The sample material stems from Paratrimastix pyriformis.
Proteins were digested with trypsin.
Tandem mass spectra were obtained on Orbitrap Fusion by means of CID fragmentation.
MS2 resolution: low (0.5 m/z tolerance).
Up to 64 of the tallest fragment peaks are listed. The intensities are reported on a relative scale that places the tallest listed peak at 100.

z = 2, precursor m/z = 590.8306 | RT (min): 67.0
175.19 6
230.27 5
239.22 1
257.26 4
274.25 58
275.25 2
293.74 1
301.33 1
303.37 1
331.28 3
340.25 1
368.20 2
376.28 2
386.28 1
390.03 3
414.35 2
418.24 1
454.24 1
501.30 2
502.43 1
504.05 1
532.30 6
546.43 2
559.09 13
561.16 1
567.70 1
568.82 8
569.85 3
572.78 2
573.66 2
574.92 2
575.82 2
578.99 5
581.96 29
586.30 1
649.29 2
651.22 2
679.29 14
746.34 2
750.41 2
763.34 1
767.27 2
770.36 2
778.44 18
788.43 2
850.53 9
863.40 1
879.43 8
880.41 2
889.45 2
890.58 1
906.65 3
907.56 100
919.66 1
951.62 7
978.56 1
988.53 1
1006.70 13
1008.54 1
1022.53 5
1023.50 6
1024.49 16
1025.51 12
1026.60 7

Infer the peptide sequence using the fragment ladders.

Charge 2+ and m/z 590.8306 put the neutral mass of the precursor at 1179.647 Da.

For the y series, read from the C-terminus and start from water plus a proton (19.018):
y1 175.19: +156.17 = R
y2 274.25: +99.06 = V
y? 649.29: +375.04 = an open gap
y? 850.53: +201.24 = a gap (could be N + S, in either order)
Interval from the last y ion to the full peptide (MH+): 330.12 = T with the terminal +229.16

We read the b series from the N-terminus, starting from a proton (1.007):
b1 331.28: +330.27 = T with the terminal +229.16
b3 532.30: +201.02 = a gap (could be N + S, in either order)
b4 679.29: +146.99 = F
b5 778.44: +99.15 = V
b6 907.56: +129.12 = E
b7 1006.70: +99.14 = V
MH+ less water exceeds the last b ion by 155.94, corresponding to R

Sequence with mass gaps: [TMT6plex]-T(201.02 Da)FVEVR.

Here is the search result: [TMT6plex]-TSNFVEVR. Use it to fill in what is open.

SN accounts for the 201.02 gap (calc. 201.075).
The peptide's calculated mass is 1179.645 Da.

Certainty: 99%
Fragment annotation:
175.19  y1
274.25  y2
649.29  y5
850.53  y7
331.28  b1
532.30  b3
679.29  b4
778.44  b5
907.56  b6
1006.70  b7
257.26  y2-NH3
750.41  a5
581.96  p-H2O++